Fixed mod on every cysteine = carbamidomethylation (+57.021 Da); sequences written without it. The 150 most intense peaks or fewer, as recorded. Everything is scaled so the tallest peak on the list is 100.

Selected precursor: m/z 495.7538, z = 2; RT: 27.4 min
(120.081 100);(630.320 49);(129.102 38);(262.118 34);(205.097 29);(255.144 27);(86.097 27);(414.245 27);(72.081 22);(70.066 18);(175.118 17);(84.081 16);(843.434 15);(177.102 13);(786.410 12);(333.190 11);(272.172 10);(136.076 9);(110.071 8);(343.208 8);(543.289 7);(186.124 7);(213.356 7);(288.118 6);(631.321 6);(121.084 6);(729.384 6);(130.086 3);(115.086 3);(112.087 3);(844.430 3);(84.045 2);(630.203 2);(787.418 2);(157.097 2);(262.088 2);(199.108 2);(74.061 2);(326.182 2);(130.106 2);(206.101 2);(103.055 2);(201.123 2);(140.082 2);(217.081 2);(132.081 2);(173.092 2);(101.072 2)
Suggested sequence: FGGVSEAAPR
Confidence: 99%
Modified residues: none; Chemical formula: C43H67N13O14; Mass error: +0.0 ppm; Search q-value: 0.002; Measured neutral mass: 989.493 Da; Order taken from the database: none
Assigned peaks:
* 70.066 = imm P
* 72.081 = imm V
* 84.045 = imm E-H2O
* 112.087 = imm R-NH3
* 120.081 = imm F
* 121.084 = imm F isotope
* 129.102 = int. GV-CO
* 130.106 = int. GV-CO isotope
* 157.097 = int. GV
* 175.118 = y(1)
* 177.102 = a(2)
* 205.097 = b(2)
* 206.101 = b(2) isotope
* 217.081 = int. SE
* 255.144 = y(2)-NH3
* 262.118 = b(3)
* 272.172 = y(2)
* 288.118 = int. SEA
* 326.182 = y(3)-NH3
* 343.208 = y(3)
* 414.245 = y(4)
* 543.289 = y(5)
* 630.320 = y(6)
* 631.321 = y(6) isotope
* 729.384 = y(7)
* 786.410 = y(8)
* 787.418 = y(8) isotope
* 843.434 = y(9)

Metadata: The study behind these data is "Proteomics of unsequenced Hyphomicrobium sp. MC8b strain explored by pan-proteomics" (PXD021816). Organism: Hyphomicrobium sp. MC8b. Cell pellets lysed in LDS buffer with bead beating; short SDS-PAGE, single gel band in-gel trypsin digestion; nanoLC C18 90-min gradient on Q Exactive HF, Top20 data-dependent HCD, label-free quantification. Sample details: strain: MC8b; material: cells; medium: mineral minimal medium; time: exponential phase; genome: PRJEB40967. Proteins were subjected to digestion with trypsin. For these measurements the instrument was Q Exactive HF.